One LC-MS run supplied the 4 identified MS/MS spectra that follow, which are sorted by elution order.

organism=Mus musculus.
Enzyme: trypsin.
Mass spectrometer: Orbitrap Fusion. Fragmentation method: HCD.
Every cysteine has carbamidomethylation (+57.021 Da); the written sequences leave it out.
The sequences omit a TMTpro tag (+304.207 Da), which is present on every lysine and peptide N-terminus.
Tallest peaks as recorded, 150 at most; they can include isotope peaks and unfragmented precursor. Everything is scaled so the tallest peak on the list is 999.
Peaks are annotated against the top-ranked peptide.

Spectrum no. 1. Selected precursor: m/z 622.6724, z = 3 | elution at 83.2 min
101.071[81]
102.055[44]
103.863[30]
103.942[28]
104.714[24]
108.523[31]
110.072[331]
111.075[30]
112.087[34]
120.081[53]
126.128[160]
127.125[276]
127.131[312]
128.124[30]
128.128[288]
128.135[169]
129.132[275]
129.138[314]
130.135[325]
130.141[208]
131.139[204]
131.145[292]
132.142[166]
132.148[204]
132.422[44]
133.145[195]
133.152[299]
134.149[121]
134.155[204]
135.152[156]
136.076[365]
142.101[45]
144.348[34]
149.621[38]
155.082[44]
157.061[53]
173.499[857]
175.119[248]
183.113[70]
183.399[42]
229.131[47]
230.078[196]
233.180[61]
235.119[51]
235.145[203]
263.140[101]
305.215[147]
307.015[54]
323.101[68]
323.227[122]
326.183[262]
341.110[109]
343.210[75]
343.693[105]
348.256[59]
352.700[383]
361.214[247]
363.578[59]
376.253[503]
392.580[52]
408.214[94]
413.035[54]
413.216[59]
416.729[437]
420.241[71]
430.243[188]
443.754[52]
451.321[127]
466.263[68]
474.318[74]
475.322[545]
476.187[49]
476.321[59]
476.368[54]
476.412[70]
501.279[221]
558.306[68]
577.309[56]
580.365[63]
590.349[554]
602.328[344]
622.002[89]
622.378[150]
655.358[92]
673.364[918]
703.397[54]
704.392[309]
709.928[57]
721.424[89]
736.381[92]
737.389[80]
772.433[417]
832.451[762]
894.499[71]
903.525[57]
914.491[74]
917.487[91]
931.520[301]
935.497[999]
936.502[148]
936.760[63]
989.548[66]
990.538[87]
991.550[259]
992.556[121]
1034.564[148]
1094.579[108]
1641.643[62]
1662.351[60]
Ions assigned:
y1	175.119
y3	343.210
y4	430.243
y5	501.279
y6	602.328
y7	673.364
y8	772.433
y9	935.497
y10	1034.564
b1	376.253
b2	475.322
b3	590.349
b4	704.392
b5	832.451
b6	931.520
b7	1094.579
y2-NH3	229.131
y3-NH3	326.183
y4-NH3	413.216
y7-H2O	655.358
y9-H2O	917.487
b6-NH3	914.491
a1	348.256
a6	903.525
int. DN	230.078
int. VY-CO	235.145
int. VY	263.140
immonium Q	101.071
immonium R-NH3	112.087
immonium Y	136.076
cleaved tag	305.215
reporter	126.128
reporter	127.125
reporter	127.131
reporter	128.124
reporter	128.128
reporter	128.135
reporter	129.132
reporter	129.138
reporter	130.135
reporter	130.141
reporter	131.139
reporter	131.145
reporter	132.142
reporter	132.148
reporter	133.145
reporter	133.152
reporter	134.149
reporter	134.155
reporter	135.152
b2 isotope	476.321
y9 isotope	936.502
Peptide candidates:
1. AVDNQVYVATASPAR, probability 99%
Chemical formula: C75[13C]7H133N21[15N]2O26

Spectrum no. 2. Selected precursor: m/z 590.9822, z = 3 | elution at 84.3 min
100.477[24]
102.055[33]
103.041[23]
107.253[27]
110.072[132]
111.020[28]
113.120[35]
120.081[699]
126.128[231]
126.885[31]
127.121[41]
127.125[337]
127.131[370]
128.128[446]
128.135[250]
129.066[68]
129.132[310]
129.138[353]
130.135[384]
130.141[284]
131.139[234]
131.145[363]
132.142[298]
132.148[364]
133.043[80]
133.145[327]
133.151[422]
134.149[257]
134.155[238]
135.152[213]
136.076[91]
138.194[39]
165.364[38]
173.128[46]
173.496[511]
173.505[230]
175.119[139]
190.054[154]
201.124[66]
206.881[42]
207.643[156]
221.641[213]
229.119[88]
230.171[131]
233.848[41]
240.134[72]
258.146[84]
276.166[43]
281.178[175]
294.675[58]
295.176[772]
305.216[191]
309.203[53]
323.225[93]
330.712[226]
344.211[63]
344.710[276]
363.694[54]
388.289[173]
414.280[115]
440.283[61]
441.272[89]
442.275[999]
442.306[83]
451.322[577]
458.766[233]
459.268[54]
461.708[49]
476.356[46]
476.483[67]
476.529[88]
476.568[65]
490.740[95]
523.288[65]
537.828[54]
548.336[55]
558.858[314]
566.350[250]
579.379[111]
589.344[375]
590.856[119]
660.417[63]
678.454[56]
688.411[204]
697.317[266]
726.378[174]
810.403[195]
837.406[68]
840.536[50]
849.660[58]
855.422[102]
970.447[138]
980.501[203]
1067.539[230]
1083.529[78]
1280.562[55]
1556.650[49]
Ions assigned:
y1	451.322
y2	566.350
y3	726.378
y3^2	363.694
y4	855.422
y5	970.447
y6	1083.529
b1	442.275
b1^2	221.641
b2	589.344
b2^2	295.176
b3	688.411
b3^2	344.710
b5^2	458.766
b6^2	523.288
y2-H2O	548.336
y4-H2O	837.406
a1	414.280
a3	660.417
int. LD-CO	201.124
int. LD	229.119
immonium E	102.055
immonium H	110.072
immonium F	120.081
immonium C(cam)	133.043
cleaved tag	305.216
reporter	126.128
reporter	127.121
reporter	127.125
reporter	127.131
reporter	128.128
reporter	128.135
reporter	129.132
reporter	129.138
reporter	130.135
reporter	130.141
reporter	131.139
reporter	131.145
reporter	132.142
reporter	132.148
reporter	133.145
reporter	133.151
reporter	134.149
reporter	134.155
reporter	135.152
b5^2 isotope	459.268
Peptide candidates:
1. HFVLDECDK, probability 99%
Chemical formula: C66[13C]14H125N15[15N]4O23S

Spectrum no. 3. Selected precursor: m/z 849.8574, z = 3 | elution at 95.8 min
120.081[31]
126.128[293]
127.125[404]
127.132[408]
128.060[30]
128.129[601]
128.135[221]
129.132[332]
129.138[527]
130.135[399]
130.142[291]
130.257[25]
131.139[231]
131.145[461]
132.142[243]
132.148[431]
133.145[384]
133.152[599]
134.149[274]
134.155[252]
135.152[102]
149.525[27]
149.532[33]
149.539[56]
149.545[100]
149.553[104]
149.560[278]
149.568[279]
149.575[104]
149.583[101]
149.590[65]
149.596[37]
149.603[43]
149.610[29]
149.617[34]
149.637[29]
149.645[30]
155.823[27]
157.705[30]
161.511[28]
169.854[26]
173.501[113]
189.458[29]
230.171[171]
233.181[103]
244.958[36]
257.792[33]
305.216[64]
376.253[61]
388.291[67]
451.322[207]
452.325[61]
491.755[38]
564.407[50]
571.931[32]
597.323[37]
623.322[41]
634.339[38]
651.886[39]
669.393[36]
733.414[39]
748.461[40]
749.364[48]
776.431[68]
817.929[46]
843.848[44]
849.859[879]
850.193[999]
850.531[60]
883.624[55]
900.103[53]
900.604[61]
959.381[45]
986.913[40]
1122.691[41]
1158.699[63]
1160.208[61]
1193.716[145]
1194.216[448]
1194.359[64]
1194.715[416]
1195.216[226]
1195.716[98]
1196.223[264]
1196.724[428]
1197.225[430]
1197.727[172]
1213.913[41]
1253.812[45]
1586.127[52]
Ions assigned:
y1	451.322
y2	883.624
y5	1253.812
y7^2	900.103
b1	376.253
b3	634.339
b4	749.364
b8^2	776.431
prec-H2O^3	843.848
prec^3	849.859
cleaved tag	305.216
reporter	126.128
reporter	127.125
reporter	127.132
reporter	128.129
reporter	128.135
reporter	129.132
reporter	129.138
reporter	130.135
reporter	130.142
reporter	131.139
reporter	131.145
reporter	132.142
reporter	132.148
reporter	133.145
reporter	133.152
reporter	134.149
reporter	134.155
reporter	135.152
y1 isotope	452.325
prec^3 isotope	850.193
prec^3 2nd isotope	850.531
y7^2 isotope	900.604
Peptide candidates:
1. AEEDKLEQIKK, probability 90%
Chemical formula: C89[13C]28H199N19[15N]8O33

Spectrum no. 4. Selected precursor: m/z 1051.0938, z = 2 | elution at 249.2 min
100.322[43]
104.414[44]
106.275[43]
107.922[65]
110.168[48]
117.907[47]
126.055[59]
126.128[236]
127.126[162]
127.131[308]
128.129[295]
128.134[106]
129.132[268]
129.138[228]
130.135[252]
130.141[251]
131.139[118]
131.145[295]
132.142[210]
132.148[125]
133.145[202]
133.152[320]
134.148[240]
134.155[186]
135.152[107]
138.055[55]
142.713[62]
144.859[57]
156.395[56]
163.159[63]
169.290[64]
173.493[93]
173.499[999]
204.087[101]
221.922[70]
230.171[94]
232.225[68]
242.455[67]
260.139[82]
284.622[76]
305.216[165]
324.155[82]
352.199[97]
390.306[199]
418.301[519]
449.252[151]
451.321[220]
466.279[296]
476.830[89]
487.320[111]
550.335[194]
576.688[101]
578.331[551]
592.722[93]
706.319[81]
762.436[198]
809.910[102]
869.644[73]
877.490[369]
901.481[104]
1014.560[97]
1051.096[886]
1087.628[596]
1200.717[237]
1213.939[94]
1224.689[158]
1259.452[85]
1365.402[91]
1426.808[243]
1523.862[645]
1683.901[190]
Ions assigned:
y4	466.279
y9	877.490
y11	1087.628
y12	1200.717
y14	1426.808
y15	1523.862
y15^2	762.436
y16	1683.901
b1	418.301
b2	578.331
b5	901.481
b6	1014.560
y3-NH3	352.199
y4-NH3	449.252
a1	390.306
a2	550.335
prec^2	1051.096
int. PPE	324.155
cleaved tag	305.216
reporter	126.128
reporter	127.126
reporter	127.131
reporter	128.129
reporter	128.134
reporter	129.132
reporter	129.138
reporter	130.135
reporter	130.141
reporter	131.139
reporter	131.145
reporter	132.142
reporter	132.148
reporter	133.145
reporter	133.152
reporter	134.148
reporter	134.155
reporter	135.152
Peptide candidates:
1. LCPPELPIPGSGLPPPR, probability 90%
Chemical formula: C90[13C]7H158N22[15N]2O25S